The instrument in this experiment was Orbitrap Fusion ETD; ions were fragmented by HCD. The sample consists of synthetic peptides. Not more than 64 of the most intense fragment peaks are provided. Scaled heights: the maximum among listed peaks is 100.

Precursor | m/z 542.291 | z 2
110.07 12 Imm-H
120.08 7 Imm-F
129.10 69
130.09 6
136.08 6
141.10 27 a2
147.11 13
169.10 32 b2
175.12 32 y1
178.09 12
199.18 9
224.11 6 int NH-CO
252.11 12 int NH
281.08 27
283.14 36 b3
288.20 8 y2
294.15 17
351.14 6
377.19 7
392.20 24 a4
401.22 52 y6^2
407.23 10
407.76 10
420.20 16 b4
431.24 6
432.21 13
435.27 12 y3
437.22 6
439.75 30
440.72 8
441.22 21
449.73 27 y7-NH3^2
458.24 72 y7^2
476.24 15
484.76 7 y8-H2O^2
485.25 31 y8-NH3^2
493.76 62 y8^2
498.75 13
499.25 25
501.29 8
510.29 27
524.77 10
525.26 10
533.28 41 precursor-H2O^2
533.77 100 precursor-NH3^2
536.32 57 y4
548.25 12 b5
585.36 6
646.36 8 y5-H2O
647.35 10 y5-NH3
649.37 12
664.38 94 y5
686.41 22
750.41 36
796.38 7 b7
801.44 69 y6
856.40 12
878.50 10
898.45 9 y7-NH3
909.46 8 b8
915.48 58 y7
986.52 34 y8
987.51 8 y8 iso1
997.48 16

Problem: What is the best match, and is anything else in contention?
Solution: {"PANHQTFLR": "99%"}